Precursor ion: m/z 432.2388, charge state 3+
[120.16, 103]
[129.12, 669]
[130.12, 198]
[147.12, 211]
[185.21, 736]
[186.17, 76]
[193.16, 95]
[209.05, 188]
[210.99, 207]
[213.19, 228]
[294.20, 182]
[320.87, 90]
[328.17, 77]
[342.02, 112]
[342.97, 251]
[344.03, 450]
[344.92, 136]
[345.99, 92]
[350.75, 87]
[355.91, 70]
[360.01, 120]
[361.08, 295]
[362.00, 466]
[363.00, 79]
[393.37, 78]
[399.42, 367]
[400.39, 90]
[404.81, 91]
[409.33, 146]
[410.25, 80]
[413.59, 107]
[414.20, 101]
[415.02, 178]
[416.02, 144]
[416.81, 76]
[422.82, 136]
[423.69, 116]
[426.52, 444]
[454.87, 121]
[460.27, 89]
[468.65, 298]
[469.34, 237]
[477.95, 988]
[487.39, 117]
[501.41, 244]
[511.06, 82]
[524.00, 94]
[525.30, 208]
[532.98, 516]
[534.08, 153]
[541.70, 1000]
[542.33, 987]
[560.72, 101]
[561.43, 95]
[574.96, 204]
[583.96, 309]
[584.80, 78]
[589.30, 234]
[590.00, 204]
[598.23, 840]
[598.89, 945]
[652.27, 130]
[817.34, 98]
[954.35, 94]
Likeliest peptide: VLKHDRDHFK
Confidence: confident, 99%
Close rivals: none
PTMs: none
Bond coverage: 6 of 9
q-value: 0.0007
Observed mass: 1293.695 Da
Residues the ladder does not order: D5-H8
Interpreted peaks:
- F immonium, 120.16
- y1-H2O+, 129.12
- y1+, 147.12
- a2+, 185.21
- b2+, 213.19
- y2+, 294.20
- y8+++, 362.00
- y9-H2O+++, 393.37
- y9+++, 399.42
- y6++, 409.33
- y3-NH3+, 414.20
- precursor-H2O+++, 426.52
- b4-H2O+, 460.27
- y7++, 477.95
- b8++, 501.41
- y8++, 541.70
- b9++, 574.96
- y9++, 598.23
- y6+, 817.34
- y7+, 954.35

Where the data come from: Proteins were cut into peptides with trypsin. MS2 fragmentation method: HCD. Fragments were measured at unit resolution, so match them within 0.5 m/z.